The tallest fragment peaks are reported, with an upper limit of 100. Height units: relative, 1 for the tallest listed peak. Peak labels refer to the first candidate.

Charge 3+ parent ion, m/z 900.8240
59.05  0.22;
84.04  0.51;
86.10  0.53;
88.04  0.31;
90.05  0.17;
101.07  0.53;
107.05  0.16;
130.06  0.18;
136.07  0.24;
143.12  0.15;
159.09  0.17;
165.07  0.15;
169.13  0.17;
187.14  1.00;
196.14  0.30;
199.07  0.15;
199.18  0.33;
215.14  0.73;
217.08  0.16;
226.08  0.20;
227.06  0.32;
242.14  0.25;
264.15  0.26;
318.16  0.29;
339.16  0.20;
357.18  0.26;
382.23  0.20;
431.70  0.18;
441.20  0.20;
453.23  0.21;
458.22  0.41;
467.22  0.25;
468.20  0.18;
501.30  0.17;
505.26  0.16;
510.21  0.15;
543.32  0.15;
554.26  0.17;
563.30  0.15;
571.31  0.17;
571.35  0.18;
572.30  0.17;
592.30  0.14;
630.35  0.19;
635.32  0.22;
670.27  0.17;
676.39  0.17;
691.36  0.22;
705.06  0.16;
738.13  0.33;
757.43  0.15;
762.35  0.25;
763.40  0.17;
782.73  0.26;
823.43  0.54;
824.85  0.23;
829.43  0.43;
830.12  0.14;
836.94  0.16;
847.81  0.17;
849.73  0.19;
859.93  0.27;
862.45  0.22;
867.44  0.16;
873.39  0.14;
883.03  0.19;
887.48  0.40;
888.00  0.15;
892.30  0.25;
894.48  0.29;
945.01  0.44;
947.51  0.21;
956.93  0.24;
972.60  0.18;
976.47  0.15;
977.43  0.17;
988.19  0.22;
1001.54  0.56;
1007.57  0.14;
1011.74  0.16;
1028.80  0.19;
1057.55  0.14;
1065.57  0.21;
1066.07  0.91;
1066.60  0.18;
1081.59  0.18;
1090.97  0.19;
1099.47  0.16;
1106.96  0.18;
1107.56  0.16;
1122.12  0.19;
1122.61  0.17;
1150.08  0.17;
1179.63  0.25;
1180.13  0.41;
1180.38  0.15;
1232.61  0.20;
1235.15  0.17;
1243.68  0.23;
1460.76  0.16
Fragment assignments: 571.35 -> y5, 757.43 -> y6, 894.48 -> y7, 1007.57 -> y8, 887.48 -> y14++, 945.01 -> y15++, 1001.54 -> y16++, 1122.12 -> y18++, 1179.63 -> y19++, 1243.68 -> y20++, 829.43 -> y20+++, 215.14 -> b2, 458.22 -> b4, 571.31 -> b5, 1065.57 -> b17++, 1235.15 -> y20-NH3++, 441.20 -> b4-NH3, 187.14 -> a2, 357.18 -> internal LQD, 505.26 -> internal DLYL, 84.04 -> imm(Q-NH3), 86.10 -> imm(L/I), 136.07 -> imm(Y), 159.09 -> imm(W), 1180.13 -> y19++ 13C
Candidate sequences:
1. TLQDLQLDYVDLYLIHWPVSIR (confident, 99%)
Modifications: none; Monoisotopic mass: 2699.4323 Da; Error: +6.6 ppm; Share of listed intensity explained: 35%; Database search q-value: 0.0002; Protein: Aldo-keto reductase family 4 member C10 (L484_016980, W9QG57)

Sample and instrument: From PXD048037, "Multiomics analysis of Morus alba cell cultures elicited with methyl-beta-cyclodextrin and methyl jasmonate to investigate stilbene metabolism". The analysed material came from Morus alba. Sample details: material: suspension culture cells; extract: total protein, phenol extraction, tryptic digest; time: 72 h. Digest: trypsin. Setup: 6550 iFunnel Q-TOF LC/MS, CID.